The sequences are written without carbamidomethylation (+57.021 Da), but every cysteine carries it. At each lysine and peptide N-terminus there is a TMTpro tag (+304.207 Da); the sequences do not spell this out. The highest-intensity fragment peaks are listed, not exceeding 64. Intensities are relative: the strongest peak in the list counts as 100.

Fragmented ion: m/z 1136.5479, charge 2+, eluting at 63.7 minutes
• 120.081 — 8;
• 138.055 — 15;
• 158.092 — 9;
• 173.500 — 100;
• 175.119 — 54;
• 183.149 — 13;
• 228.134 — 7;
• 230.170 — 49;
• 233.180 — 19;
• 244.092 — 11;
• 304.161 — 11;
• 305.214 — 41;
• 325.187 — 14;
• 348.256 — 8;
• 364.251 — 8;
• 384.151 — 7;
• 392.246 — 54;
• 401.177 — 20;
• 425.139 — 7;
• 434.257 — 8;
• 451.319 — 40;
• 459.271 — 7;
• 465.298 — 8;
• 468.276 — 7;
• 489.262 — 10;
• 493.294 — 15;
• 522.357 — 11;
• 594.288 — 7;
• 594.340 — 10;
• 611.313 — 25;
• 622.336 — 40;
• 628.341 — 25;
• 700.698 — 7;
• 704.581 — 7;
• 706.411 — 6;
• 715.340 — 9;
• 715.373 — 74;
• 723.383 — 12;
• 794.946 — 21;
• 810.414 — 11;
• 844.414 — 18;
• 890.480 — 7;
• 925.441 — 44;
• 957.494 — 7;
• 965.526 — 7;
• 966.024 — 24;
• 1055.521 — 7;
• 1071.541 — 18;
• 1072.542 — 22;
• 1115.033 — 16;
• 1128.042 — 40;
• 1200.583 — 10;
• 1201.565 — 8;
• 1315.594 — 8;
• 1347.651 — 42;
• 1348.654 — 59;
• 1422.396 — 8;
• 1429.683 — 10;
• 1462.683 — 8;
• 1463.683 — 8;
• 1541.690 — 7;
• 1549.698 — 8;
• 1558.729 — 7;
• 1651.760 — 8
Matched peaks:
y1 175.119
y2 304.161
y5 628.341
y6 715.373
y7 844.414
y8 957.494
y9 1071.541
y10 1200.583
y11 1347.651
y12 1462.683
y13 1549.698
b1 392.246
b2 493.294
b3 622.336
b4 723.383
b5 810.414
b6 925.441
b9 1315.594
y1-17 158.092
y3-17 401.177
y5-17 611.313
a1 364.251
a2 465.298
a3 594.340
precursor-17^2 1128.042
int(NI) 228.134
int(EN) 244.092
int(PLN) 325.187
imm(F) 120.081
whole tag 305.214
y9 M+1 1072.542
y11 M+1 1348.654
y12 M+1 1463.683
Candidates, best first:
  STETSDFENIESPLNER (prob. 0.99)
Molecular formula: C89[13C]7H151N23[15N]2O38
Calculated monoisotopic mass: 2271.0827 Da
Precursor error: -0.7 ppm
Matched intensity: 62%
Bonds covered: 14 of 16
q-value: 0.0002
Protein match: Ubiquitin carboxyl-terminal hydrolase 47 (Usp47, A0A8I6A571)
Protein positions: 919-935
Observed mass: 2271.081 Da
Residues the ladder does not order: P13-N15

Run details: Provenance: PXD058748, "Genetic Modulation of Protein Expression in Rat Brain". The specimen is from Rattus norvegicus. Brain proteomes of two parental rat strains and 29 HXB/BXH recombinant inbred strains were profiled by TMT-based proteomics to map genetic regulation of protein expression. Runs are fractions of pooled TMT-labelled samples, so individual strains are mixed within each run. Experimental condition: material: whole brain. Peptides were generated by digestion with trypsin. Instrument: Orbitrap Fusion; fragmentation: HCD.